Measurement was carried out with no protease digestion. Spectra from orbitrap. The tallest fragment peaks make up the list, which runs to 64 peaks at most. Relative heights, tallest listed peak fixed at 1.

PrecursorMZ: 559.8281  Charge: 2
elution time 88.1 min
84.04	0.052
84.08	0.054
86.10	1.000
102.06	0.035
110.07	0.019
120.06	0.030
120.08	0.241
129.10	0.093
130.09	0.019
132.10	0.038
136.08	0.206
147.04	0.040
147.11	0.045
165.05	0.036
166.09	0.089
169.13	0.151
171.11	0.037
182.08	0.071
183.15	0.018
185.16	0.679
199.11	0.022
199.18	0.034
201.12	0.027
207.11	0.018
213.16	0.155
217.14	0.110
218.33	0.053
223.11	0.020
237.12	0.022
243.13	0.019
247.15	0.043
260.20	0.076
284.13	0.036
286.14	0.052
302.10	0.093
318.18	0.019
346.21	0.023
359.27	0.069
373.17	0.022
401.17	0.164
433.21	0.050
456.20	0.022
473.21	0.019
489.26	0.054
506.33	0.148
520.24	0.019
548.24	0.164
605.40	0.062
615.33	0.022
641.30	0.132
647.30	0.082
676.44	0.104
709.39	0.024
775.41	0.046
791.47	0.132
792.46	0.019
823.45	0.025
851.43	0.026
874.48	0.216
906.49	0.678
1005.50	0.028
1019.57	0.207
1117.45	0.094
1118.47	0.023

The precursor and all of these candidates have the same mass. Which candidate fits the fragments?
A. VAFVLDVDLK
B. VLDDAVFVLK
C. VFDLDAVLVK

B
How many b and y ions does each candidate match? 5 for A, 10 for B and 4 for C.

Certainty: very strong
Fragment ions: 84.08: imm K-17, 86.10: imm L/I, 120.08: imm F, 129.10: y1-18, 130.09: y1-17, 147.11: y1, 171.11: internal AV, 185.16: a2, 213.16: b2, 247.15: internal VF, 260.20: y2, 286.14: internal DAV, 302.10: internal DDA, 318.18: internal AVF, 346.21: internal VFV, 359.27: y3, 401.17: internal DDAV, 433.21: internal DAVF, 506.33: y4, 605.40: y5, 676.44: y6, 791.47: y7, 906.49: y8, 1019.57: y9